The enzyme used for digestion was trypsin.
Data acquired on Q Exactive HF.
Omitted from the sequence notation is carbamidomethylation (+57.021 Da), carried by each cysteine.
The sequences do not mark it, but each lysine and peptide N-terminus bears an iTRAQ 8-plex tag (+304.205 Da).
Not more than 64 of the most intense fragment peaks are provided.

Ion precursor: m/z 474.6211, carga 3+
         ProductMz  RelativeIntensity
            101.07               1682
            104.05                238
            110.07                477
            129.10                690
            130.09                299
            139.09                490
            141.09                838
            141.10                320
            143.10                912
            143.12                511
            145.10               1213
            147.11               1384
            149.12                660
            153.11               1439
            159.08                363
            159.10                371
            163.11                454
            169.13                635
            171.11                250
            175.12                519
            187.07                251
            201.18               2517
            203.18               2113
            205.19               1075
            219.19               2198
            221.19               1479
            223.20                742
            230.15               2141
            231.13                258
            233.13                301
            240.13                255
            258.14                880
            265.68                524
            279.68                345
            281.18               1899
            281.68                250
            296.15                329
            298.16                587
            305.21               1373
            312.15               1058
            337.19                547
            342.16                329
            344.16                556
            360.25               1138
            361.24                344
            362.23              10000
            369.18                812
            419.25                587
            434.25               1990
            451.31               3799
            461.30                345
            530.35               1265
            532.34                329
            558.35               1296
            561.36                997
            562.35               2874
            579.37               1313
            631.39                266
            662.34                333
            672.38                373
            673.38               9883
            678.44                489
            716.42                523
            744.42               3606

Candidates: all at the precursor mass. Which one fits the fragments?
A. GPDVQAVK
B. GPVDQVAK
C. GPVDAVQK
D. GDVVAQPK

C

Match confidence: very high
Annotation:
101.07  imm(Q)
143.12  internal AV-CO
159.08  internal DA-CO
171.11  internal AV
187.07  internal DA
281.68  y2-NH3++
312.15  internal PVD
362.23  b1+
451.31  y1+
530.35  a3+
558.35  b3+
561.36  y2-H2O+
562.35  y2-NH3+
579.37  y2+
673.38  b4+
678.44  y3+
716.42  a5+
744.42  b5+